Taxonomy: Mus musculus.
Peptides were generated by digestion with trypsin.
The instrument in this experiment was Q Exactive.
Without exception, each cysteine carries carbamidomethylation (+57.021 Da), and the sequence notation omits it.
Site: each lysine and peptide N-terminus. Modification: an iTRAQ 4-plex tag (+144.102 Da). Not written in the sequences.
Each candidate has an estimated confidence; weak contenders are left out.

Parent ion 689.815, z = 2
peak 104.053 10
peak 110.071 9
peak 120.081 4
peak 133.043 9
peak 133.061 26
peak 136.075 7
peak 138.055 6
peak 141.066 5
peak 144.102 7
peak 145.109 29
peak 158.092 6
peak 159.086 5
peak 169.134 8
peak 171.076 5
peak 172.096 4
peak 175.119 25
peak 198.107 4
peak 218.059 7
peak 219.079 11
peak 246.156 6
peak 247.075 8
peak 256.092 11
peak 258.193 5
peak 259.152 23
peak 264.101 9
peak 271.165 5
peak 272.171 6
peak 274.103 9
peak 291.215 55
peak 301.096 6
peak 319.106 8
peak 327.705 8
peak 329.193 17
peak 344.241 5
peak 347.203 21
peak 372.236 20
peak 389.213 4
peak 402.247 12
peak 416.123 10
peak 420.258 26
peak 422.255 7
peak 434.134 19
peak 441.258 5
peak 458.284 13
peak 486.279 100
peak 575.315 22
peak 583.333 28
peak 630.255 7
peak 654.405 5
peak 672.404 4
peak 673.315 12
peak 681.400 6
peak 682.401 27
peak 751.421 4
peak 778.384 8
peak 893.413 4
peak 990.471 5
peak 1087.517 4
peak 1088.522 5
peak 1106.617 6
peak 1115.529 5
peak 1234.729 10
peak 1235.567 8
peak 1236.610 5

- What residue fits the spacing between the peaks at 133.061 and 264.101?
  A gap of 131.040 fits methionine (M), residue mass 131.040.

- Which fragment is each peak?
  133.061 [y1+ +N] | 264.101 [y2+ +M] | 259.152 [b1+ +N] | 372.236 [b2+ +L] | 486.279 [b3+ +N] | 583.333 [b4+ +P] | 682.401 [b5+ +V] | 1115.529 [b9+] | 247.075 [y2-NH3+] | 344.241 [a2+] | 458.284 [a3+] | 654.405 [a5+] | 256.092 [int. GTD-H2O] | 274.103 [int. GTD] | 301.096 [int. CGT-H2O] | 319.106 [int. CGT] | 434.134 [int. CGTD] | 630.255 [int. PVCGTD] | 104.053 [M immonium] | 133.043 [C(cam) immonium] | 145.109 [cleaved tag]

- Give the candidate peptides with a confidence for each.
  1. NLNPVCGTDMN, probability 99%

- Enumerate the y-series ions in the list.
  y1 and y2.